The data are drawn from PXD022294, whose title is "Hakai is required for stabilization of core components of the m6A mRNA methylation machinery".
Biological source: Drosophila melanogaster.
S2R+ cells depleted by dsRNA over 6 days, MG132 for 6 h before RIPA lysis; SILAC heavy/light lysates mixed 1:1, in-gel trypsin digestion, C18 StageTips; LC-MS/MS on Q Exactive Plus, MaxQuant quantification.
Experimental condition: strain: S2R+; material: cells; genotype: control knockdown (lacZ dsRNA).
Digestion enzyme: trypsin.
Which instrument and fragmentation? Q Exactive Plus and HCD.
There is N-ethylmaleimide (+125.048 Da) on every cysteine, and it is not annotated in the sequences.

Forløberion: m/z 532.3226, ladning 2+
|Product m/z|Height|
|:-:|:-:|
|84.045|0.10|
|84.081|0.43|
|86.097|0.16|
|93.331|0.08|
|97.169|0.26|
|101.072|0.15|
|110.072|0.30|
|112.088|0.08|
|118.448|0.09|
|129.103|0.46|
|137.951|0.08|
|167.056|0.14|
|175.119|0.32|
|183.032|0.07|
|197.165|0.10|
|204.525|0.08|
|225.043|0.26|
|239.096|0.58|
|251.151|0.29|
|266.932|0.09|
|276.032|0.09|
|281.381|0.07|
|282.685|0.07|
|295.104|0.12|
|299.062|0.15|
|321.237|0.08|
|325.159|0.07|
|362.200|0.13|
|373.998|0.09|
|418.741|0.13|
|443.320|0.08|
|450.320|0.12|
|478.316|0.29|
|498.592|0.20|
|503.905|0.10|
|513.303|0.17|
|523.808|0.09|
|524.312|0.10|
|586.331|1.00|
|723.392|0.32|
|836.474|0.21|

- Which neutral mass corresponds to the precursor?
  1062.631 Da = 2 × (m/z − 1.00728).

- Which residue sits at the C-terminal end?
  Arginine, i.e. R.

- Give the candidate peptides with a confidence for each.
  KVLHPVTNR
Certainty: 0.99

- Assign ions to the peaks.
  K-NH3 immonium (84.08); L/I immonium (86.10); H immonium (110.07); R-NH3 immonium (112.09); y1 (175.12); y6 2+ (362.20); y7 2+ (418.74); a4 (450.32); b4 (478.32); parent-NH3 2+ (523.81); parent-NH3 2+ 13C (524.31); y5 (586.33); y6 (723.39); y7 (836.47)

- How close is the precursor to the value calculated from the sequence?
  From the calculated m/z, 532.3222, an error of +0.8 ppm follows.